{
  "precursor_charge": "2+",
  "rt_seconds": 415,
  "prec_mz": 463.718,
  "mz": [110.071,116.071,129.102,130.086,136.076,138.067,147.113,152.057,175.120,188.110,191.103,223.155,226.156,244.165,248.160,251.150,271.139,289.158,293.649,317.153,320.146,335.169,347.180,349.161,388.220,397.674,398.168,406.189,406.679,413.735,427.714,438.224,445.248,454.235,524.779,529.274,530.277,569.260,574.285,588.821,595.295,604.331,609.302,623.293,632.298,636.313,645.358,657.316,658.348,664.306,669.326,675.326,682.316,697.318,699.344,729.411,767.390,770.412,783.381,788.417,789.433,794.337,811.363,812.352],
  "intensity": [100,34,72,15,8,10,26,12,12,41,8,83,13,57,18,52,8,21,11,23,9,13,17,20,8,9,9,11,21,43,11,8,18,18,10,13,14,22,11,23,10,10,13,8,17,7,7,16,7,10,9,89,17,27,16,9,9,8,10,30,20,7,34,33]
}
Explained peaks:
110.071: imm H
116.071: y1
349.161: b6^2
397.674: b7-17^2
406.189: b7^2
438.224: b4
569.260: b5
669.326: a6
697.318: b6
794.337: b7-17
811.363: b7
Likeliest peptide: RHSGMQNP
Conf.: probable
PTMs: none; Molecular formula: C36H59N15O12S; Calculated mass: 925.4188 Da; Intensity explained: 21%; Taxon: Akkermansia muciniphila; Observed mass: 925.421 Da; Order taken from the database: R1-G4
Probably mixed in: HITGEGSPK, 2+, precursor 463.24. Ions: y1 147.113, y2 244.165, b2 251.150, y4 388.220, y6 574.285, y7 675.326, b7 682.316, y8 788.417

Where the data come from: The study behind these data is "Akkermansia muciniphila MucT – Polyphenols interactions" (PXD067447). Species: Akkermansia muciniphila ATCC BAA-835. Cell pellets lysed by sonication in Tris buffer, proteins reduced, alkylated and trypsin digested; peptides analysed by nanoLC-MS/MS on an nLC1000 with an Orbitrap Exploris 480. Digestion of the proteins employed trypsin. Instrument: Orbitrap Exploris 480 (fragmentation by HCD).